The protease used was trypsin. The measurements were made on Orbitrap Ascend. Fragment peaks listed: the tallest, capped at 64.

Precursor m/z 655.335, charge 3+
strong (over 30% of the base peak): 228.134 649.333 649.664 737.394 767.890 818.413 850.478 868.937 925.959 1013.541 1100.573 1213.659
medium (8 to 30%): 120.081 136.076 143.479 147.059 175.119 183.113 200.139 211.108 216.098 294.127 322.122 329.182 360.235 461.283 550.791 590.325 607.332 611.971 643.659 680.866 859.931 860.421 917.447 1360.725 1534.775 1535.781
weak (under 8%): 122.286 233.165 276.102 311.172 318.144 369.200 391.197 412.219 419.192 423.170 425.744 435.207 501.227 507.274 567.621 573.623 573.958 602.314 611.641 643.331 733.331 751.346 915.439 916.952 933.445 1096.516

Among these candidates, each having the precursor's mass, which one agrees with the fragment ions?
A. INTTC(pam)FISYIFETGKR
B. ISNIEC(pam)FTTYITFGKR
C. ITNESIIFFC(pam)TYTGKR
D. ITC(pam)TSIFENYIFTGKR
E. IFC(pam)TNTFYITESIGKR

Choice A, INTTC(pam)FISYIFETGKR. Number of matched b and y ions: 24 for A, 3 for B, 6 for C, 4 for D and 7 for E.

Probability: 0.90
Peak labels: 175.119 y1; 360.235 y3; 461.283 y4; 590.325 y5; 737.394 y6; 369.200 y6 2+; 850.478 y7; 425.744 y7 2+; 1013.541 y8; 507.274 y8 2+; 1100.573 y9; 550.791 y9 2+; 1213.659 y10; 607.332 y10 2+; 1360.725 y11; 680.866 y11 2+; 1534.775 y12; 767.890 y12 2+; 818.413 y13 2+; 868.937 y14 2+; 925.959 y15 2+; 228.134 b2; 329.182 b3; 751.346 b6; 859.931 y14-H2O 2+; 860.421 y14-NH3 2+; 916.952 y15-H2O 2+; 917.447 y15-NH3 2+; 211.108 b2-NH3; 311.172 b3-H2O; 412.219 b4-H2O; 733.331 b6-H2O; 933.445 b8-H2O; 1096.516 b9-H2O; 200.139 a2; 649.333 precursor-H2O 3+; 649.664 precursor-NH3 3+; 216.098 internal NT; 276.102 internal TC(pam); 294.127 internal C(pam)F-CO; 322.122 internal C(pam)F; 423.170 internal TC(pam)F; 435.207 internal C(pam)FI; 120.081 Imm-F; 136.076 Imm-Y; 1535.781 y12 isotope